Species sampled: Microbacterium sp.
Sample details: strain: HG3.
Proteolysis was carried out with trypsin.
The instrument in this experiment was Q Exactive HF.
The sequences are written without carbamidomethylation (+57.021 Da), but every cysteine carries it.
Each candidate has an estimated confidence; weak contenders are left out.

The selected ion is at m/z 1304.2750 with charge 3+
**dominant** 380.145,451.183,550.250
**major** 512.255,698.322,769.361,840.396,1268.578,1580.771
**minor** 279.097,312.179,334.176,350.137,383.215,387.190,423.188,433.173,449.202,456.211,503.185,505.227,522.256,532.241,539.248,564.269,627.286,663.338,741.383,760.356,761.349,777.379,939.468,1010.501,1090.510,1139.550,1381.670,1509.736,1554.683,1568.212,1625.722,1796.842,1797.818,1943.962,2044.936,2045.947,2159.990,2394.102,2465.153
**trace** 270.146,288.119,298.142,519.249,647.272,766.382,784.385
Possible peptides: {"TDYAVINPATGETLASFDTFTDAQIEEAVAAADEAHR": 0.99}
Mods: none | Share of listed intensity explained: 88% | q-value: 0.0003 | Measured neutral mass: 3909.803 Da | Stretches of unproven order: T1-Y3, P8-L14, S16-F17, T19-F20, T21-D22, H36-R37
Identified fragments: 270.146 [internal PAT] | 279.097 [internal DY] | 288.119 [internal TGE] | 312.179 [y2] | 334.176 [internal YAV] | 350.137 [internal DYA] | 380.145 [b3] | 383.215 [y3] | 423.188 [a4] | 433.173 [b4-H2O] | 449.202 [internal DYAV] | 451.183 [b4] | 456.211 [internal PATGE] | 512.255 [y4] | 522.256 [a5] | 532.241 [b5-H2O] | 550.250 [b5] | 627.286 [y5] | 663.338 [b6] | 698.322 [y6] | 760.356 [b7-NH3] | 769.361 [y7] | 777.379 [b7] | 840.396 [y8] | 939.468 [y9] | 1010.501 [y10] | 1139.550 [y11] | 1268.578 [y12] | 1381.670 [y13] | 1509.736 [y14] | 1580.771 [y15] | 1796.842 [y17] | 2044.936 [y19] | 2045.947 [y19 iso1] | 2159.990 [y20] | 2394.102 [y22] | 2465.153 [y23]